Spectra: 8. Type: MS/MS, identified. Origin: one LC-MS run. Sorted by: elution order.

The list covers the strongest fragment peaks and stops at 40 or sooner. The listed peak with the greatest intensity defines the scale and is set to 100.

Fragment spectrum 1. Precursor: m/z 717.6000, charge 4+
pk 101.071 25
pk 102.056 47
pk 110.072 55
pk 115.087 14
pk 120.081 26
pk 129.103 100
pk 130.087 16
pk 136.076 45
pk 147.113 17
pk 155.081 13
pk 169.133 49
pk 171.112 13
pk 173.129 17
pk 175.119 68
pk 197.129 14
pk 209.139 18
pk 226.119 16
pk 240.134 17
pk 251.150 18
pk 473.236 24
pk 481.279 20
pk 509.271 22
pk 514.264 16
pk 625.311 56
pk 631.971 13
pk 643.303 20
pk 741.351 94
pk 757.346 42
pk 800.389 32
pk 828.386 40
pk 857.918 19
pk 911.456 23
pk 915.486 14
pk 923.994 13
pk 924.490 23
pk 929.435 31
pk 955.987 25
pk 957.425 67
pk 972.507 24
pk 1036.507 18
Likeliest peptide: LREDENAEPVGTTYQKTDAAVEM[Oxidation]KR
Estimated confidence: strong, 90%
Lower-ranked matches: none
Modified residues: oxidation on M23 | Precursor error: -2.0 ppm | Backbone bonds with an ion: 8 of 24 | Species: Homo sapiens
Assigned peaks:
m/z 101.071: Imm-Q
m/z 102.056: Imm-E
m/z 136.076: Imm-Y
m/z 175.119: y1
m/z 473.236: internal-QKTD
m/z 514.264: b4
m/z 643.303: b5
m/z 757.346: b6
m/z 800.389: a7
m/z 828.386: b7
m/z 857.918: y15^2
m/z 929.435: a8
m/z 955.987: y17^2
m/z 957.425: b8
m/z 972.507: y9-CH4SO
m/z 1036.507: y9

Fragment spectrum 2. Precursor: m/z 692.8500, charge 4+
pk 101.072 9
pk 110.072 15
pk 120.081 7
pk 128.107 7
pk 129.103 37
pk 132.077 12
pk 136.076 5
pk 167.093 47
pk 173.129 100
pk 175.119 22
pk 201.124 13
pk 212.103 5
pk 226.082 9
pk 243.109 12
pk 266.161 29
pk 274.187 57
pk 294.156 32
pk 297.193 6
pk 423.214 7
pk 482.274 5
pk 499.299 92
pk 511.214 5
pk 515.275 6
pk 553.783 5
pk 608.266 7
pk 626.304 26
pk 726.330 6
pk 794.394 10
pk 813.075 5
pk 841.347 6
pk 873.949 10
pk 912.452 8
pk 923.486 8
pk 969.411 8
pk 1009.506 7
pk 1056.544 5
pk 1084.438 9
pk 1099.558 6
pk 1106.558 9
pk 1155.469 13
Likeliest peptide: SINQQSGAHVELQRNPPPNSDPNLR
Estimated confidence: strong, 90%
Lower-ranked matches: none
Modified residues: none | Precursor error: -1.5 ppm | Backbone bonds with an ion: 9 of 24 | Species: Homo sapiens
Assigned peaks:
m/z 101.072: Imm-Q
m/z 110.072: Imm-H
m/z 173.129: a2
m/z 175.119: y1
m/z 201.124: b2
m/z 212.103: internal-NP
m/z 243.109: internal-NQ
m/z 482.274: y4-NH3
m/z 499.299: y4
m/z 511.214: internal-PPNSD
m/z 553.783: y10^2
m/z 608.266: internal-PPPNSD
m/z 873.949: y15^2
m/z 912.452: y8
m/z 923.486: y16^2
m/z 1009.506: y9
m/z 1099.558: y20^2
m/z 1106.558: y10

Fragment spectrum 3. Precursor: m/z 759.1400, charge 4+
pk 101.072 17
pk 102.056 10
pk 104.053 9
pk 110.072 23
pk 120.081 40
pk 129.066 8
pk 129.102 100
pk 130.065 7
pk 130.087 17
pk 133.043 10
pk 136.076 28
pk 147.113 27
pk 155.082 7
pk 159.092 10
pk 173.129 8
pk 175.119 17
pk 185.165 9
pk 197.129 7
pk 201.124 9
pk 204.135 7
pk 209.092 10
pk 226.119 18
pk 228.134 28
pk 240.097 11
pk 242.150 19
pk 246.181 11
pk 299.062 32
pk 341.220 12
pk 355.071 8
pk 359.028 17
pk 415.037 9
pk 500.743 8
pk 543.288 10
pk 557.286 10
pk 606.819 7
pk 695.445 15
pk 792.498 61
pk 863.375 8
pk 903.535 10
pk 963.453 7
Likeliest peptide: DKGTGREQQIVIQSSGGLSKDDIENMVK selected as M+1
Estimated confidence: strong, 90%
Lower-ranked matches: none
Modified residues: none | Backbone bonds with an ion: 7 of 27 | Species: Homo sapiens
Assigned peaks:
m/z 101.072: Imm-Q
m/z 102.056: Imm-E
m/z 104.053: Imm-M
m/z 129.102: y1-H2O
m/z 130.087: y1-NH3
m/z 147.113: y1
m/z 226.119: b2-H2O
m/z 246.181: y2
m/z 500.743: b9^2
m/z 543.288: b15^3
m/z 557.286: b10^2
m/z 606.819: b11^2
m/z 963.453: y8

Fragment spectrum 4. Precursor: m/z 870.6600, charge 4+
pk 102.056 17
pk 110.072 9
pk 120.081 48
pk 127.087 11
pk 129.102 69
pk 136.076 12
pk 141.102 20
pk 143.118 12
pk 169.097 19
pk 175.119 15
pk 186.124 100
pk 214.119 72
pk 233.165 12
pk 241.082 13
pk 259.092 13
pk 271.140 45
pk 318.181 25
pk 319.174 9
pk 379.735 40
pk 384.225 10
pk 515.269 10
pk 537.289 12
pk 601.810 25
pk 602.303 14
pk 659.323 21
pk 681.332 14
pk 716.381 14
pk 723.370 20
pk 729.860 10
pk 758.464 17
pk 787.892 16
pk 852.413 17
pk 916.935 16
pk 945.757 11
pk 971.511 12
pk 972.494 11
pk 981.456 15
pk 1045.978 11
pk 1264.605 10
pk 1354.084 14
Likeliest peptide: NVGIFLKNEDEEEEEEEKDEAEDLLGRGSR selected as M+1
Estimated confidence: strong, 90%
Lower-ranked matches: none
Modified residues: none | Backbone bonds with an ion: 17 of 29 | Species: Homo sapiens
Assigned peaks:
m/z 102.056: Imm-E
m/z 120.081: Imm-F
m/z 175.119: y1
m/z 186.124: a2
m/z 214.119: b2
m/z 241.082: internal-EE-H2O
m/z 259.092: internal-EE
m/z 271.140: b3
m/z 318.181: internal-GIF
m/z 319.174: y3
m/z 379.735: y7^2
m/z 384.225: b4
m/z 515.269: y5-NH3
m/z 537.289: y10^2
m/z 601.810: y11^2
m/z 659.323: y12^2
m/z 723.370: y13^2
m/z 758.464: y7
m/z 787.892: y14^2
m/z 852.413: y15^2
m/z 916.935: y16^2
m/z 945.757: y24^3
m/z 981.456: y17^2
m/z 1045.978: y18^2
m/z 1354.084: y23^2

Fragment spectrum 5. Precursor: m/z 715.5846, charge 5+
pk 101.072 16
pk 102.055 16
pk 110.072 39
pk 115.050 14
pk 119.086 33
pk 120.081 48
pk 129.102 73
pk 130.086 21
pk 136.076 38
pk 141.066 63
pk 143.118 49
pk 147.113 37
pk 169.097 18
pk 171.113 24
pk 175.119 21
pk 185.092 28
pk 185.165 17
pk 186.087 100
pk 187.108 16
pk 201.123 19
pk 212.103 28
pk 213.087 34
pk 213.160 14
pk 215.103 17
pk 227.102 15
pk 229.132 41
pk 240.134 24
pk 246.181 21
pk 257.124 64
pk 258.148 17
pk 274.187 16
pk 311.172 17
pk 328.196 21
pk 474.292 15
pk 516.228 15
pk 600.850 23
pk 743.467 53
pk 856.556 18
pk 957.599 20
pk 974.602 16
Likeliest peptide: GGAAVDPDSGLEHSAHVLEKGGKVFSATLGLVDIVK
Estimated confidence: strong, 90%
Lower-ranked matches: none
Modified residues: none | Precursor error: +0.8 ppm | Backbone bonds with an ion: 9 of 35 | Species: Homo sapiens
Assigned peaks:
m/z 102.055: Imm-E
m/z 110.072: Imm-H
m/z 115.050: b2
m/z 120.081: Imm-F
m/z 129.102: y1-H2O
m/z 130.086: y1-NH3
m/z 143.118: internal-AV-CO
m/z 147.113: y1
m/z 171.113: internal-AV
m/z 185.092: internal-DP-CO
m/z 185.165: internal-VL-CO
m/z 186.087: b3
m/z 187.108: internal-VD-CO
m/z 213.087: internal-DP
m/z 213.160: internal-VL
m/z 215.103: internal-VD
m/z 229.132: a4
m/z 246.181: y2
m/z 257.124: b4
m/z 474.292: y4
m/z 743.467: y7
m/z 856.556: y8
m/z 957.599: y9

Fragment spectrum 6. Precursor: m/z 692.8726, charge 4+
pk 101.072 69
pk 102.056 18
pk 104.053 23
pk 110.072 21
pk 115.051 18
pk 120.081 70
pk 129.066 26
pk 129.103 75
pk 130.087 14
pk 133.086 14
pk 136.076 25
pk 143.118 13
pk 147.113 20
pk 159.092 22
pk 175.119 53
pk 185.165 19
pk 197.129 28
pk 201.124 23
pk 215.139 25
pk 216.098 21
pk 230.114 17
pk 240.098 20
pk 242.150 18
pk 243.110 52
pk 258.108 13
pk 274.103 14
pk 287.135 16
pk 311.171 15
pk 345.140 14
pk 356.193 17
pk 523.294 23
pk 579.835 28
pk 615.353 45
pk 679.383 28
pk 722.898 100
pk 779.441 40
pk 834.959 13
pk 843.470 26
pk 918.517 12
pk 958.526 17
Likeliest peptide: GGQLQEQLTQQLSQALSSAVAGRLER
Estimated confidence: strong, 90%
Lower-ranked matches: none
Modified residues: none | Precursor error: +1.3 ppm | Backbone bonds with an ion: 11 of 25 | Species: Homo sapiens
Assigned peaks:
m/z 101.072: Imm-Q
m/z 102.056: Imm-E
m/z 115.051: b2
m/z 129.066: internal-AG
m/z 175.119: y1
m/z 197.129: internal-LT-H2O
m/z 201.124: internal-LS
m/z 215.139: internal-LT
m/z 216.098: internal-SQ
m/z 230.114: internal-TQ
m/z 240.098: internal-QE-H2O
m/z 242.150: internal-QL
m/z 243.110: b3
m/z 258.108: internal-QE
m/z 287.135: y2-NH3
m/z 356.193: b4
m/z 523.294: y10^2
m/z 579.835: y11^2
m/z 615.353: y12^2
m/z 679.383: y13^2
m/z 722.898: y14^2
m/z 779.441: y15^2
m/z 834.959: y16-NH3^2
m/z 843.470: y16^2

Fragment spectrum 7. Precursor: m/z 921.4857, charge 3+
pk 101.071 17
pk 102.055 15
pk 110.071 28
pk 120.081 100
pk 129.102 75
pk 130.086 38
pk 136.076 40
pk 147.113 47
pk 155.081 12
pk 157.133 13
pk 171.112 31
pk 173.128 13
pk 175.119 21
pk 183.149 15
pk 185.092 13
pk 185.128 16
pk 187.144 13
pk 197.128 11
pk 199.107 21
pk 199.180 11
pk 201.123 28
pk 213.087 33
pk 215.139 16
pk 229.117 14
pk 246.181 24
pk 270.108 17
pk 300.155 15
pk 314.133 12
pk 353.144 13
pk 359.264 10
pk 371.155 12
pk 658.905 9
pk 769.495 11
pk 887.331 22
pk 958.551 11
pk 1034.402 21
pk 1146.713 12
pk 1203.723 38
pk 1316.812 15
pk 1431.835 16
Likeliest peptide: TPDGTENGDFLALDLGGTNFRVLLVK
Estimated confidence: strong, 90%
Lower-ranked matches: none
Modified residues: none | Precursor error: +2.4 ppm | Backbone bonds with an ion: 11 of 25 | Species: Homo sapiens
Assigned peaks:
m/z 102.055: Imm-E
m/z 120.081: Imm-F
m/z 129.102: y1-H2O
m/z 130.086: y1-NH3
m/z 147.113: y1
m/z 157.133: internal-LA-CO
m/z 171.112: a2
m/z 185.092: internal-PD-CO
m/z 185.128: internal-LA
m/z 199.107: b2
m/z 201.123: internal-LD-CO
m/z 213.087: internal-PD
m/z 229.117: internal-LD
m/z 246.181: y2
m/z 270.108: internal-PDG
m/z 300.155: internal-ALD
m/z 314.133: b3
m/z 353.144: b4-H2O
m/z 359.264: y3
m/z 371.155: b4
m/z 658.905: y12^2
m/z 887.331: b9
m/z 1034.402: b10
m/z 1203.723: y11
m/z 1316.812: y12
m/z 1431.835: y13

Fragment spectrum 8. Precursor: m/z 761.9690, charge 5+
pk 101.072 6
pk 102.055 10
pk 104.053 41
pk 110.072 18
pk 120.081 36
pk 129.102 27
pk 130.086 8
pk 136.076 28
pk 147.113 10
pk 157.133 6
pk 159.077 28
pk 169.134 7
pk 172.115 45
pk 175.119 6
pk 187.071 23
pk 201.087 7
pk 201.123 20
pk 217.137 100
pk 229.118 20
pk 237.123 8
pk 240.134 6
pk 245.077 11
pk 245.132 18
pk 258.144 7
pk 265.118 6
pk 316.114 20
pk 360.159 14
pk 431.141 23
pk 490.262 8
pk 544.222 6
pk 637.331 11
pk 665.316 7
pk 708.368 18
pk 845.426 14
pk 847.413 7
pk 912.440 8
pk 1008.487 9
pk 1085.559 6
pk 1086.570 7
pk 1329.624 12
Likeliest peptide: MLDAEDIVNTARPDEKAIMTYVSSFYHAFSGAQK
Estimated confidence: strong, 90%
Lower-ranked matches: none
Modified residues: none | Precursor error: -1.1 ppm | Backbone bonds with an ion: 8 of 33 | Species: Homo sapiens
Assigned peaks:
m/z 101.072: Imm-Q
m/z 102.055: Imm-E
m/z 104.053: Imm-M
m/z 110.072: Imm-H
m/z 120.081: Imm-F
m/z 129.102: y1-H2O
m/z 130.086: y1-NH3
m/z 136.076: Imm-Y
m/z 147.113: y1
m/z 159.077: internal-DA-CO
m/z 187.071: internal-DA
m/z 201.087: internal-AE
m/z 201.123: internal-LD-CO
m/z 217.137: a2
m/z 229.118: internal-LD
m/z 237.123: y5-NH3^2
m/z 245.077: internal-ED
m/z 245.132: b2
m/z 258.144: y2-NH3
m/z 265.118: internal-TY
m/z 316.114: internal-DAE
m/z 360.159: b3
m/z 431.141: internal-DAED
m/z 490.262: y5
m/z 637.331: y6
m/z 708.368: y7
m/z 845.426: y8
m/z 1008.487: y9

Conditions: Source organism: Homo sapiens. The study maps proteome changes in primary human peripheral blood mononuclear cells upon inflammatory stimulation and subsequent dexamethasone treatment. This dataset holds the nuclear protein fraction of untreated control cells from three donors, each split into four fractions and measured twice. Conditions of this sample: material: peripheral blood mononuclear cells; treatment: untreated control; extract: nuclear proteins; method: Q Exactive LC-MS/MS. Protease for the digest: trypsin. The experiment used HCD for fragmentation.